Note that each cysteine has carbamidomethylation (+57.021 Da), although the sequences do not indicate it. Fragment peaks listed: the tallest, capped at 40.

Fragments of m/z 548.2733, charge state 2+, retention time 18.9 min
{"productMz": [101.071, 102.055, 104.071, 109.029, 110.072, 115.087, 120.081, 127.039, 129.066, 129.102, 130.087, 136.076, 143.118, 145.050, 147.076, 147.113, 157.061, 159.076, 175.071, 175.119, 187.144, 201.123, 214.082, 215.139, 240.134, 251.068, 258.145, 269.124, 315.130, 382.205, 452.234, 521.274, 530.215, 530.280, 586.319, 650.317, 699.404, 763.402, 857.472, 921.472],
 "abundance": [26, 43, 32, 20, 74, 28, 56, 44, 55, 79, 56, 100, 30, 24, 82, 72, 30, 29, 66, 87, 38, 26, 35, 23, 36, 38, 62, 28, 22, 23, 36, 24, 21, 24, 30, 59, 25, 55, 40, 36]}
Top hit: SSGTLEM[Oxidation]NLK, confident, 99%
Theoretical neutral mass: 1094.5278 Da
Share of listed intensity explained: 48%
Bonds covered: 5 of 9
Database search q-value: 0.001
Protein's organism: Saccharomyces cerevisiae
Residues the ladder does not order: G3-T4, M7-L9
Peak assignments: 102.06 -> imm(E) | 129.10 -> y1-H2O | 130.09 -> y1-NH3 | 147.08 -> a2 | 147.11 -> y1 | 157.06 -> b2-H2O | 175.07 -> b2 | 214.08 -> b3-H2O | 315.13 -> b4-H2O | 382.21 -> y6^2+ | 452.23 -> y8-H2O^2+ | 521.27 -> y4 | 586.32 -> y5-CH4SO | 650.32 -> y5 | 699.40 -> y6-CH4SO | 763.40 -> y6 | 857.47 -> y8-CH4SO | 921.47 -> y8

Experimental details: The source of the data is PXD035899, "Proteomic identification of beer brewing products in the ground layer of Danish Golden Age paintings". Experimental condition: material: painting ground layer (canvas). Digestion protease: trypsin. Instrument = Q Exactive HF; fragmentation = HCD.